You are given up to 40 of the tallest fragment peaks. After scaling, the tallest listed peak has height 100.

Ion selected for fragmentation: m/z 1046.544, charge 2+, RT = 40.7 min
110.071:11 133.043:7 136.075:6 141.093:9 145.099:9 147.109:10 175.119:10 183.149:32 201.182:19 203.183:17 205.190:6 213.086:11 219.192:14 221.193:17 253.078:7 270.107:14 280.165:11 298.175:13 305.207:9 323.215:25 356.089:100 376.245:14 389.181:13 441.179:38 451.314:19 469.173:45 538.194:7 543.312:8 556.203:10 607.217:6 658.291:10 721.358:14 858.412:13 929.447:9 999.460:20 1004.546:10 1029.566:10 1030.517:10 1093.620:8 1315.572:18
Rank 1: [iTRAQ8plex]-ASNSGYDPMDSLVK[iTRAQ8plex] 50%
Neutral mass: 2091.073 Da
Ions assigned:
999.46,b7
451.31,y1
376.25,b1
1093.62,y7
136.08,immonium Y

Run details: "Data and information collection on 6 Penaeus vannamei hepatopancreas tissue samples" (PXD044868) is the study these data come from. Sample species: Penaeus vannamei. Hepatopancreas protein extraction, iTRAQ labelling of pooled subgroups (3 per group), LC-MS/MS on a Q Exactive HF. Experimental condition: material: hepatopancreas; treatment: white spot syndrome virus infection; time: 12 h post infection. Proteins were subjected to digestion with trypsin. The data come from Q Exactive HF.